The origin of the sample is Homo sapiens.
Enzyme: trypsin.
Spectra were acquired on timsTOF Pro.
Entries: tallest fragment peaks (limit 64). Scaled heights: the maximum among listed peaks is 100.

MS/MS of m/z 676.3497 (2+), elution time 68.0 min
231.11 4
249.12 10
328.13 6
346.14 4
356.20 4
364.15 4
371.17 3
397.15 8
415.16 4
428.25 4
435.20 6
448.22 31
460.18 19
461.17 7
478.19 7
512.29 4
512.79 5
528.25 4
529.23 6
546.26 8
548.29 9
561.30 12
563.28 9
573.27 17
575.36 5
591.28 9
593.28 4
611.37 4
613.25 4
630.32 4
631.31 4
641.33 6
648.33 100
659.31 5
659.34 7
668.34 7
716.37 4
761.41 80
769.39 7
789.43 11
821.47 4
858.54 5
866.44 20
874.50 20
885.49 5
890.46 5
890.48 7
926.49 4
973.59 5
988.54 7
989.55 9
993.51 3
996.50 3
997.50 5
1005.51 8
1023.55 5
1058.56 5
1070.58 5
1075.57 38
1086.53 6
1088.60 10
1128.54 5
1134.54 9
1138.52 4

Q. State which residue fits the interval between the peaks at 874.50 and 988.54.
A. The spacing comes out at 114.04. That corresponds to asparagine (N), residue mass 114.04.

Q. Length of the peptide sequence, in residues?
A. Its length is 12 residues.

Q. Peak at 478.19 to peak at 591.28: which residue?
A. Subtraction gives 113.09, which matches the residue mass of leucine or isoleucine (L/I) (113.08).

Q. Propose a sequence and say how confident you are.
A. EFSNLISLGTDR 0.99

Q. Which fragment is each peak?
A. a2 = 249.12, b3-H2O = 346.14, b3 = 364.15, SNLI internal = 428.25, y4 = 448.22, b4-H2O = 460.18, b4 = 478.19, y5 = 561.30, a5 = 563.28, b5-H2O = 573.27, b5 = 591.28, y6-H2O = 630.32, y6-NH3 = 631.31, y6 = 648.33, y7 = 761.41, y8 = 874.50, y9 = 988.54, y10 = 1075.57

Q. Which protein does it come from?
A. Liprin-alpha-3 (PPFIA3, O75145), residues 1103 to 1114.